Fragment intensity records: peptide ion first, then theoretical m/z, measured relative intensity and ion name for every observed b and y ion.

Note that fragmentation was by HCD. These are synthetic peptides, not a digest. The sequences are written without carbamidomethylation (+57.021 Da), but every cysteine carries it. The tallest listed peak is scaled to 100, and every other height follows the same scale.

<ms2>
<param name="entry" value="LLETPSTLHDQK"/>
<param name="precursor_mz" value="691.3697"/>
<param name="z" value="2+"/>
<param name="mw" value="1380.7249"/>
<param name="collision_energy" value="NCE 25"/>
<mzs>147.113 227.175 275.171 356.218 390.198 457.266 463.241 513.764 527.257 578.286 634.828 640.341 741.389 828.421 855.482 925.474 992.541 1026.521 1107.568 1155.564 1235.627</mzs>
<intensities>3 43 12 21 6 22 18 17 8 31 16 3 2 5 2 100 3 29 12 38 2</intensities>
<ion>"y_1" "b_2" "y_2" "b_3" "y_3" "b_4" "y_8++" "y_9++" "y_4" "y_10++" "y_11++" "y_5" "y_6" "y_7" "b_8" "y_8" "b_9" "y_9" "b_10" "y_10" "b_11"</ion>
</ms2>

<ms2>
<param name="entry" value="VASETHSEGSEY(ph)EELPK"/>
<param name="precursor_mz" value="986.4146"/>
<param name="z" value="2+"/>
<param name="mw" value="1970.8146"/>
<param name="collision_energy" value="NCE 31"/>
<mzs>147.113 244.166 357.250 486.292 625.294 712.326 742.801 743.772 793.325 841.369 858.365 898.390 901.362 987.407 1131.461 1347.535 1484.594 1615.580 1728.664</mzs>
<intensities>5 100 10 3 16 6 12 6 11 4 4 5 13 20 14 16 4 4 11</intensities>
<ion>"y_1" "y_2" "y_3" "y_4" "b_6" "b_7" "y_12++" "b_13++" "y_13++" "b_8" "y_6" "b_9" "y_15++" "y_7" "y_9" "y_11" "y_12" "b_14" "b_15"</ion>
</ms2>

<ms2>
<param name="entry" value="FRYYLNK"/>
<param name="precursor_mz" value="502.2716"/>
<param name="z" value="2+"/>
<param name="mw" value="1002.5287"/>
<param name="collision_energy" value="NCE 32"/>
<mzs>147.113 261.156 304.177 315.655 372.197 374.240 428.737 467.240 537.303 630.303 700.366 743.388 857.430</mzs>
<intensities>59 48 21 2 1 8 2 15 3 79 8 100 63</intensities>
<ion>"y_1" "y_2" "b_2" "b_4++" "b_5++" "y_3" "y_6++" "b_3" "y_4" "b_4" "y_5" "b_5" "b_6"</ion>
</ms2>

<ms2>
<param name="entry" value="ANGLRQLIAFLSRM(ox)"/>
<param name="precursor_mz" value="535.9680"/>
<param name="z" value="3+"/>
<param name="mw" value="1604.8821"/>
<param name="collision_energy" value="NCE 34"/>
<mzs>186.087 243.109 261.639 320.680 322.154 335.173 377.222 409.186 433.764 512.294 522.270 640.353 669.339 682.398 710.908 740.376 753.437 853.460 866.521 937.558 1084.626</mzs>
<intensities>16 6 6 9 4 6 9 55 4 7 75 36 72 8 26 100 97 12 21 33 7</intensities>
<ion>"b_2" "b_3" "y_4++" "b_6++" "y_2" "y_5++" "b_7++" "y_3" "b_8++" "b_5" "y_4" "b_6" "y_5" "y_11++" "y_12++" "y_6" "b_7" "y_7" "b_8" "b_9" "b_10"</ion>
</ms2>

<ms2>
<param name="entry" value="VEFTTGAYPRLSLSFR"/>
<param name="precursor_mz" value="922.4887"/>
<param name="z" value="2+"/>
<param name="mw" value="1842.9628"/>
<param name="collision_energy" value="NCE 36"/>
<mzs>175.119 229.118 322.187 376.187 409.219 477.234 488.290 522.303 569.822 605.341 609.336 633.851 684.375 706.341 722.420 734.899 808.433 872.954 975.573 1138.637 1266.695 1522.790 1669.858</mzs>
<intensities>68 100 8 17 8 7 14 6 8 4 14 10 8 3 16 6 48 7 6 1 2 1 2</intensities>
<ion>"y_1" "b_2" "y_2" "b_3" "y_3" "b_4" "y_8++" "y_4" "y_9++" "y_10++" "y_5" "y_11++" "y_12++" "b_7" "y_6" "y_13++" "y_14++" "y_15++" "y_8" "y_9" "y_11" "b_14" "b_15"</ion>
</ms2>

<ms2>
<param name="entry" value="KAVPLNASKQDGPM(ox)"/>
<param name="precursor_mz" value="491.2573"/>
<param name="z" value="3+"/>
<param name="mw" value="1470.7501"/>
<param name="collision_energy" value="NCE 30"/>
<mzs>166.053 200.139 263.106 299.208 312.197 320.127 347.716 396.261 435.154 509.345 519.309 563.213 576.822 587.282 605.333 623.388 691.308 694.425 778.340 781.457 849.377 963.420</mzs>
<intensities>30 9 70 100 13 29 7 66 9 82 7 8 15 12 35 55 25 16 56 8 29 18</intensities>
<ion>"y_1" "b_2" "y_2" "b_3" "b_6++" "y_3" "b_7++" "b_4" "y_4" "b_5" "b_10++" "y_5" "b_11++" "y_11++" "b_12++" "b_6" "y_6" "b_7" "y_7" "b_8" "y_8" "y_9"</ion>
</ms2>

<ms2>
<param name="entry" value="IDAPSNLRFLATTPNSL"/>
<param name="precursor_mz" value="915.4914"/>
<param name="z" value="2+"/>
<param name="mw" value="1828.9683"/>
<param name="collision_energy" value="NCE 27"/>
<mzs>219.134 229.118 300.155 333.177 430.230 531.277 632.325 650.356 700.880 703.362 711.367 765.917 801.436 806.428 849.944 867.468 1014.537 1119.616 1127.621 1198.658 1232.700 1299.706 1346.743 1400.753 1433.775 1530.828</mzs>
<intensities>3 8 3 5 100 25 4 1 2 4 1 8 3 2 3 3 3 4 14 16 1 17 1 54 2 4</intensities>
<ion>"y_2" "b_2" "b_3" "y_3" "y_4" "y_5" "y_6" "b_12++" "b_13++" "y_7" "b_7" "y_14++" "y_15++" "b_15++" "b_16++" "b_8" "b_9" "y_10" "b_10" "b_11" "y_11" "b_12" "y_12" "b_13" "y_13" "y_14"</ion>
</ms2>

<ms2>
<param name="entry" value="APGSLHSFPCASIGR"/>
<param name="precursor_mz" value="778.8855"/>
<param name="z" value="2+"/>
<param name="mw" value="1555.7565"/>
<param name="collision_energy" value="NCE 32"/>
<mzs>169.097 175.119 226.119 232.140 313.151 345.224 426.235 432.257 503.294 563.294 566.272 622.814 650.326 666.330 694.841 743.367 760.377 797.394 907.445 994.477 1054.477 1125.515 1131.536 1244.620 1331.652 1388.674</mzs>
<intensities>3 8 2 10 10 3 8 3 3 24 32 3 8 3 14 51 87 16 48 100 6 3 63 6 3 11</intensities>
<ion>"b_2" "y_1" "b_3" "y_2" "b_4" "y_3" "b_5" "y_4" "y_5" "b_6" "y_10++" "y_11++" "b_7" "y_12++" "y_13++" "y_14++" "y_7" "b_8" "y_8" "y_9" "b_10" "b_11" "y_10" "y_11" "y_12" "y_13"</ion>
</ms2>